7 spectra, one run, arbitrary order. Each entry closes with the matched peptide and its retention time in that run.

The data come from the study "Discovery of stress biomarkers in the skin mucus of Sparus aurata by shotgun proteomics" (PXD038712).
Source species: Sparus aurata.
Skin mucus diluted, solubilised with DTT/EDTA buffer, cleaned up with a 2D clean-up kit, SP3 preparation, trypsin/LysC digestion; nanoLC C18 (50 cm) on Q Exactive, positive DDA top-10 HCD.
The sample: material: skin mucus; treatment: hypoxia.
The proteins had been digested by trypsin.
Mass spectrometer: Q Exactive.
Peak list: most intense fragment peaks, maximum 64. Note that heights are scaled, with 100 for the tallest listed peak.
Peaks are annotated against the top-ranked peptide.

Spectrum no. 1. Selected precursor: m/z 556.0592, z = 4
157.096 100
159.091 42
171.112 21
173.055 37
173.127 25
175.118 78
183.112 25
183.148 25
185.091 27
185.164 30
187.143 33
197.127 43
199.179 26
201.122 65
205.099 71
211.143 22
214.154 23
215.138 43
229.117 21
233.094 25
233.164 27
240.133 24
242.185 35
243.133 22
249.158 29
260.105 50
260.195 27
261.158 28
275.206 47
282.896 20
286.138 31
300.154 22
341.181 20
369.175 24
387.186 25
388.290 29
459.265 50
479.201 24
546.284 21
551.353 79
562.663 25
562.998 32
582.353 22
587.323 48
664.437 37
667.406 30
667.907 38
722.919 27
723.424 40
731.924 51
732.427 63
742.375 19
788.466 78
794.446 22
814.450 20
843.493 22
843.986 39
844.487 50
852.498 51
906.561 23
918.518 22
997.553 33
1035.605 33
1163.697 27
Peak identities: [(275.206, "y2"), (388.290, "y3"), (551.353, "y4"), (664.437, "y5"), (906.561, "y7"), (1035.605, "y8"), (1163.697, "y9"), (582.353, "y9 2+"), (667.406, "y11 2+"), (731.924, "y12 2+"), (788.466, "y13 2+"), (852.498, "y14 2+"), (173.055, "b2"), (286.138, "b3"), (387.186, "b4"), (722.919, "y12-H2O 2+"), (843.493, "y14-H2O 2+"), (843.986, "y14-NH3 2+"), (369.175, "b4-H2O"), (300.154, "internal IEG"), (667.907, "y11 2+ iso1"), (723.424, "y12-H2O 2+ iso1"), (732.427, "y12 2+ iso1"), (844.487, "y14-NH3 2+ iso1")]
Proposed peptides:
1. GDLTMQIEGLKEELIYLKK [99%]
Recorded at 138.3 min

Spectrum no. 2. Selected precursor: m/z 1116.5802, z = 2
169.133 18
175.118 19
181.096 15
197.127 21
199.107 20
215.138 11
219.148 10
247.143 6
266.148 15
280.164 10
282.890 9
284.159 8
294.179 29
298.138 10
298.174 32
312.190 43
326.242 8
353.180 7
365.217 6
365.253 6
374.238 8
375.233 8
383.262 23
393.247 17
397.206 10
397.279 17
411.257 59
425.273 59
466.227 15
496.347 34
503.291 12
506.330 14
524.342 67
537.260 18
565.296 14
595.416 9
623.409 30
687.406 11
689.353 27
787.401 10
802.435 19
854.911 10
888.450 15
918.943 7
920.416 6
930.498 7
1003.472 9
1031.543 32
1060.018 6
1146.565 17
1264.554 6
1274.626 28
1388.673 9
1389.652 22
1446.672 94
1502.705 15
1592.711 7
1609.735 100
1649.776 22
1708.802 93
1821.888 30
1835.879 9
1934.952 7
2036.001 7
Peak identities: [(175.118, "y1"), (375.233, "y3"), (503.291, "y4"), (689.353, "y6"), (802.435, "y7"), (930.498, "y8"), (1031.543, "y9"), (1146.565, "y10"), (1274.626, "y11"), (1389.652, "y12"), (1446.672, "y13"), (1609.735, "y14"), (1708.802, "y15"), (854.911, "y15 2+"), (1821.888, "y16"), (2036.001, "y18"), (197.127, "b2"), (298.174, "b3"), (411.257, "b4"), (524.342, "b5"), (623.409, "b6"), (1592.711, "y14-NH3"), (280.164, "b3-H2O"), (393.247, "b4-H2O"), (506.330, "b5-H2O"), (169.133, "a2"), (383.262, "a4"), (496.347, "a5"), (595.416, "a6"), (181.096, "internal PT-H2O"), (199.107, "internal PT"), (215.138, "internal TL"), (294.179, "internal PTL-H2O"), (312.190, "internal PTL"), (326.242, "internal LIV"), (425.273, "internal PTLI"), (687.406, "internal PTLIVY")]
Proposed peptides:
1. VPTLIVYGDQDTQLGEQSLR [99%]
Recorded at 117.6 min

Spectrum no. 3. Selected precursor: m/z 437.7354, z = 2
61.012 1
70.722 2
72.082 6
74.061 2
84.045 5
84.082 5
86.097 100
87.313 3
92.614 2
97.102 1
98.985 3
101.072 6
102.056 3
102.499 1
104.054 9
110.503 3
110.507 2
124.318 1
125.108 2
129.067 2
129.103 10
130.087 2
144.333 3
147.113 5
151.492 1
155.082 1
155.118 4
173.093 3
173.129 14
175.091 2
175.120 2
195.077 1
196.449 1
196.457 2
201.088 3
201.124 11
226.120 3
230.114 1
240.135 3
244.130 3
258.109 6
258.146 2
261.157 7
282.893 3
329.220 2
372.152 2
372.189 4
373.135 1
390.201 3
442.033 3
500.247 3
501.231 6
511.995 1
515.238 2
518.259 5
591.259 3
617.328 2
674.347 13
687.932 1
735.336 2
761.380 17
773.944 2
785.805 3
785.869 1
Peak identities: [(147.113, "y1"), (261.157, "y2"), (390.201, "y3"), (518.259, "y4"), (617.328, "y5"), (674.347, "y6"), (761.380, "y7"), (201.124, "b2"), (258.146, "b3"), (129.103, "y1-H2O"), (130.087, "y1-NH3"), (244.130, "y2-NH3"), (372.189, "y3-H2O"), (500.247, "y4-H2O"), (501.231, "y4-NH3"), (240.135, "b3-H2O"), (173.129, "a2"), (230.114, "internal QE-CO"), (258.109, "internal QE"), (372.152, "internal QEN"), (72.082, "imm V"), (84.045, "imm E-H2O"), (84.082, "imm K-NH3"), (86.097, "imm L/I"), (101.072, "imm Q"), (102.056, "imm E")]
Proposed peptides:
1. LSGVQENK [99%]
Recorded at 18.6 min

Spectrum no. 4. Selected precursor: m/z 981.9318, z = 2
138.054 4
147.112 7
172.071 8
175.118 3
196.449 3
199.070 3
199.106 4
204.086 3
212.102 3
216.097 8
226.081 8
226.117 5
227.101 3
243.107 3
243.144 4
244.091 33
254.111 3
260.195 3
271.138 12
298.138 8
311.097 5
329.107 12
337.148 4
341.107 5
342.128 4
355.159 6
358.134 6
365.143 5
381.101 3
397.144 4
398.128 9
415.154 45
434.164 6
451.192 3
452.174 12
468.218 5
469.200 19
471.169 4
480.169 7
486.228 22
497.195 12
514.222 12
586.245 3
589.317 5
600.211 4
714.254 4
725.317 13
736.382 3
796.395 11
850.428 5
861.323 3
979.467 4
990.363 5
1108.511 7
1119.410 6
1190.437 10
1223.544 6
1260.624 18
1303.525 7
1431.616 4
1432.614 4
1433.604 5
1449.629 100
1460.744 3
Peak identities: [(147.112, "y1"), (260.195, "y2"), (589.317, "y5"), (736.382, "y6"), (850.428, "y7"), (979.467, "y8"), (1108.511, "y9"), (1223.544, "y10"), (1449.629, "y12"), (725.317, "y12 2+"), (244.091, "b2"), (358.134, "b3"), (415.154, "b4"), (514.222, "b5"), (1431.616, "y12-H2O"), (1432.614, "y12-NH3"), (226.081, "b2-H2O"), (341.107, "b3-NH3"), (397.144, "b4-H2O"), (398.128, "b4-NH3"), (497.195, "b5-NH3"), (216.097, "a2"), (486.228, "a5"), (172.071, "internal NG"), (199.106, "internal PE-CO"), (227.101, "internal PE"), (271.138, "internal NGV"), (342.128, "internal PED"), (471.169, "internal PEDE"), (600.211, "internal PEDEE"), (714.254, "internal PEDEEN")]
Proposed peptides:
1. NENGVPEDEENFEEAIK [99%]
Recorded at 85.5 min

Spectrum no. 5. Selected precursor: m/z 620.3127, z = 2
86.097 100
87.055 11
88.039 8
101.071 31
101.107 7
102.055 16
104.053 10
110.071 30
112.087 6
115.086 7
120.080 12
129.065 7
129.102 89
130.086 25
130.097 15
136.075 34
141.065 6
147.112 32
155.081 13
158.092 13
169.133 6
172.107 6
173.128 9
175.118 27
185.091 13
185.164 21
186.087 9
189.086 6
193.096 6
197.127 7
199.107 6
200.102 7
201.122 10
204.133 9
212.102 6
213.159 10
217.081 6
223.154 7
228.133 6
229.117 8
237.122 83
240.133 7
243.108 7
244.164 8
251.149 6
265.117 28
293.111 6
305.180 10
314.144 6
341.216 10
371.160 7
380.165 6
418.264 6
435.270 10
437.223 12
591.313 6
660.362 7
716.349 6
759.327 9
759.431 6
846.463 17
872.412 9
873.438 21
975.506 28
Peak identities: [(147.112, "y1"), (305.180, "y3"), (418.264, "y4"), (660.362, "y6"), (759.431, "y7"), (846.463, "y8"), (975.506, "y9"), (265.117, "b2"), (129.102, "y1-H2O"), (130.086, "y1-NH3"), (201.122, "y2-NH3"), (237.122, "a2"), (86.097, "imm L/I"), (87.055, "imm N"), (101.071, "imm Q"), (101.107, "imm K"), (102.055, "imm E"), (136.075, "imm Y")]
Proposed peptides:
1. TYESVNQLSAK [99%]
Recorded at 35.5 min

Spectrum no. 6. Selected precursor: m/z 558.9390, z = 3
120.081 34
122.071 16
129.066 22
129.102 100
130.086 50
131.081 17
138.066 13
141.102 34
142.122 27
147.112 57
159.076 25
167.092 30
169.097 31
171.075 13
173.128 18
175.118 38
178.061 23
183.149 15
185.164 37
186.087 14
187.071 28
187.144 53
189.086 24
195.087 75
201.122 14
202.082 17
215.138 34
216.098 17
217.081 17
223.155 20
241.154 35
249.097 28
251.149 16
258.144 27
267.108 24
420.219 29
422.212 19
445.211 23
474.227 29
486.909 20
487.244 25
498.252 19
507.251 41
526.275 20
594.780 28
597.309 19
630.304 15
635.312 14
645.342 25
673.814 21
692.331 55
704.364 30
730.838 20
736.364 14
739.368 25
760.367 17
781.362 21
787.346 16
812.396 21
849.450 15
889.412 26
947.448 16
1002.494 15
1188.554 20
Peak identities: [(147.112, "y1"), (131.081, "y2 2+"), (645.342, "y6"), (760.367, "y7"), (1002.494, "y9"), (1188.554, "y11"), (594.780, "y11 2+"), (630.304, "y12 2+"), (673.814, "y13 2+"), (730.838, "y14 2+"), (781.362, "y15 2+"), (215.138, "b2"), (487.244, "b5"), (129.102, "y1-H2O"), (130.086, "y1-NH3"), (187.144, "a2"), (216.098, "internal SAG")]
Proposed peptides:
1. LTNSAGEELDGRGNNK [98%]
Recorded at 22.8 min

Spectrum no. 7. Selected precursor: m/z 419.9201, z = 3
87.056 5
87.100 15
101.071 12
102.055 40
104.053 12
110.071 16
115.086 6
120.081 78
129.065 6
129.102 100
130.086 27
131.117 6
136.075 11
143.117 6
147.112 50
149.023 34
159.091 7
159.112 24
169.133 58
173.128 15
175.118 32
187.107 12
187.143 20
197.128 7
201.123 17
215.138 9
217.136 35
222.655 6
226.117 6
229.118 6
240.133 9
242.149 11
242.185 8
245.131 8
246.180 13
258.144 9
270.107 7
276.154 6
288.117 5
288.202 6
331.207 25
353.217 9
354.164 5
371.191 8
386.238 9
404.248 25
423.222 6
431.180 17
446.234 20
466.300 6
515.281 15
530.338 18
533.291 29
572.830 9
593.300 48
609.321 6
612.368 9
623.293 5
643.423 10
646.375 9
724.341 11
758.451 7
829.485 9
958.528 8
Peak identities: [(147.112, "y1"), (246.180, "y2"), (404.248, "y4"), (533.291, "y5"), (646.375, "y6"), (572.830, "y10 2+"), (242.185, "b2"), (612.368, "b5"), (129.102, "y1-H2O"), (130.086, "y1-NH3"), (386.238, "y4-H2O"), (515.281, "y5-H2O"), (258.144, "y5-H2O 2+"), (169.133, "b3-H2O 2+"), (466.300, "b4-NH3"), (270.107, "internal EGT-H2O"), (288.117, "internal EGT"), (371.191, "internal LQE"), (101.071, "imm Q"), (102.055, "imm E")]
Proposed peptides:
1. LKLQELEGTVK [99%]
Recorded at 63.4 min